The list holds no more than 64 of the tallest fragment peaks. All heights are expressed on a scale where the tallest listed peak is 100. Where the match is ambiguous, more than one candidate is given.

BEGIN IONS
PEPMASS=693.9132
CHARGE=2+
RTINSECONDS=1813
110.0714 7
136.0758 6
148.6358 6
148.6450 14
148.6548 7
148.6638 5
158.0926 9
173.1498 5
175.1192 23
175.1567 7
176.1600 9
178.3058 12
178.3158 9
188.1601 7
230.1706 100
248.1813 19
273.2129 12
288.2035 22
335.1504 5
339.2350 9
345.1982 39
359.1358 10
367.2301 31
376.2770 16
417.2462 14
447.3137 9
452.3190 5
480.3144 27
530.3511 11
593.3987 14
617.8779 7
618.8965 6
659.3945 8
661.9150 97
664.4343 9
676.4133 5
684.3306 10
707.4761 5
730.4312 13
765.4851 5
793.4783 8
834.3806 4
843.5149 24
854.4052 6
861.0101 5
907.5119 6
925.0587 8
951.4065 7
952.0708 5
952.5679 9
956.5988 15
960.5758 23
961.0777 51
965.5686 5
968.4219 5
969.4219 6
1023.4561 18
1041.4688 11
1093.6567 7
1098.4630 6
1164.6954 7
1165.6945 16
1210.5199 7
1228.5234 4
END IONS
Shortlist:
1) (tmt)-HILAEM(ox)AK(tmt), 99%
Explained intensity: 46%; Neutral mass: 1385.812 Da
Interpreted peaks:
110.07  Imm-H
230.17  cleaved tag
339.24  a1
367.23  b1
376.28  y1
447.31  y2
452.32  a2
480.31  b2
530.35  y3-CH4SO
593.40  b3
659.39  y4-CH4SO
661.92  precursor-CH4SO 2+
664.43  b4
730.43  y5-CH4SO
765.49  a5
793.48  b5
843.51  y6-CH4SO
907.51  y6
956.60  y7-CH4SO

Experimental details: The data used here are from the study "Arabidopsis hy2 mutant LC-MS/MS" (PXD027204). The sample derives from Arabidopsis thaliana. The sample: strain: Col-4; material: seedlings; genotype: wild type; medium: half-strength Murashige and Skoog, 1% sucrose, agar; fraction: 5. The peptides come from proteins digested with trypsin. Run on Orbitrap Fusion Lumos, fragmented with HCD.